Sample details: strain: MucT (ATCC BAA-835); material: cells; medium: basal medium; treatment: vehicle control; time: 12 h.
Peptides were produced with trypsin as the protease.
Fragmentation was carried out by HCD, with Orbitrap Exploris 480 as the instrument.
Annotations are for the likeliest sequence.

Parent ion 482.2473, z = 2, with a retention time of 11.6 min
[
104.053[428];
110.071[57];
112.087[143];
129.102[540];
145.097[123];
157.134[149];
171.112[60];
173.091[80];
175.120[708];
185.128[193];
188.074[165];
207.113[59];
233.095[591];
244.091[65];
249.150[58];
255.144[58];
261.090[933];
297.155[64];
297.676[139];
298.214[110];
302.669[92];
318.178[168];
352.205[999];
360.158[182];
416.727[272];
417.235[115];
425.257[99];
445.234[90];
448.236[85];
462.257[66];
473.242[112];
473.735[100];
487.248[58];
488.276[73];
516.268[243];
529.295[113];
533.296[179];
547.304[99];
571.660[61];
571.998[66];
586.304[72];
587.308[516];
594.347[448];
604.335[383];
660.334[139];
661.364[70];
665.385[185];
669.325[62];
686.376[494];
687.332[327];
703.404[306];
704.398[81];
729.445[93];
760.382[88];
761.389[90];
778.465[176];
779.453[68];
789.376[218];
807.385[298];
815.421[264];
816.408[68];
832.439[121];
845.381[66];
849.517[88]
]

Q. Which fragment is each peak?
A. {"y1": 175.120, "y3": 462.257, "y4": 533.296, "y5": 604.335, "y5^2+": 302.669, "y6": 703.404, "y6^2+": 352.205, "y7": 832.439, "y7^2+": 416.727, "b2": 261.090, "b3": 360.158, "b7": 789.376, "y3-NH3": 445.234, "y4-NH3": 516.268, "y5-NH3": 587.308, "y6-NH3": 686.376, "y7-NH3": 815.421, "a2": 233.095, "precursor-H2O^2+": 473.242, "precursor-NH3^2+": 473.735, "int. VA": 171.112, "immonium M": 104.053, "immonium R-NH3": 112.087}

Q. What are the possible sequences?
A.
* MEVAAMRR [99%]
Likely co-fragmented peptide: TADKAEAVGDAVKNG/3 at m/z 482.58, with b2 173.091, y3 318.178, b5 487.248, y7 660.334, b7 687.332